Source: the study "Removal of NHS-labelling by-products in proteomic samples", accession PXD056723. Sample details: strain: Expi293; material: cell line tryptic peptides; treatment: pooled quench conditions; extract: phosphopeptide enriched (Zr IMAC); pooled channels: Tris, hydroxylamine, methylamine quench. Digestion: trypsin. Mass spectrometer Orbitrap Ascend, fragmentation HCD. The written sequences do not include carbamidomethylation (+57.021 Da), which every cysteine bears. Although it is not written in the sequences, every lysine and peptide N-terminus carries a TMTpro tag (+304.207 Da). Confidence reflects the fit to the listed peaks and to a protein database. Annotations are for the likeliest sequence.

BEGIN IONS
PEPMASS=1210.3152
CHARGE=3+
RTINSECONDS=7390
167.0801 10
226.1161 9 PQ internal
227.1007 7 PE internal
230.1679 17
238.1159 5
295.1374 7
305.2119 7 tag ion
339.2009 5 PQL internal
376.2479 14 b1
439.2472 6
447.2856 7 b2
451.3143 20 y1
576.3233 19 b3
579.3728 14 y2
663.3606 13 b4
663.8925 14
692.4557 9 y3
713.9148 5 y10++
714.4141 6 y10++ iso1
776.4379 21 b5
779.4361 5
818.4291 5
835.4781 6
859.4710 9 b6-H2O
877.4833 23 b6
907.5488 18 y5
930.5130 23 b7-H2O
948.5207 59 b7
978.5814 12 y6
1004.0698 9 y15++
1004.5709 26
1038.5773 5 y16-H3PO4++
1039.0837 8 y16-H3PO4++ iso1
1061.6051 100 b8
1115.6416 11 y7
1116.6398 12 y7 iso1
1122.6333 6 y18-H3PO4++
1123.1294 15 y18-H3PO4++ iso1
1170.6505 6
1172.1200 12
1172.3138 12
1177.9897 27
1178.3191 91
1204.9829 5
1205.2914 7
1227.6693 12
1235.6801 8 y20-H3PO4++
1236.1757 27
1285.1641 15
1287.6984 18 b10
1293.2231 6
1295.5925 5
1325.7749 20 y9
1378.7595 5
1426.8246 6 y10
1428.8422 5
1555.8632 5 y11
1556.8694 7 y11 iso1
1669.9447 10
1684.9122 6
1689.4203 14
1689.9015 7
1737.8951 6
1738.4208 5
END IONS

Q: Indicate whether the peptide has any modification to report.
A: Yes. Reportable: phosphorylation on S13.

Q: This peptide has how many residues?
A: The peptide is 28 residues long.

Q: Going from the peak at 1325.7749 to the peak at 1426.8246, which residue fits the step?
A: The separation is 101.0497, consistent with threonine (T) at residue mass 101.0477.

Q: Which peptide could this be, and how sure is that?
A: AAESLTAIPEPAS(+79.97)PQLLETPIHASQIQK 0.99

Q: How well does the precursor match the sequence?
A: Calculation gives m/z 1210.3210, hence an error of -4.8 ppm.

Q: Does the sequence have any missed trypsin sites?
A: Zero missed sites.

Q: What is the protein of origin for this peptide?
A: Mediator of DNA damage checkpoint protein 1 (MDC1, Q14676, Homo sapiens), residues 1763 to 1790.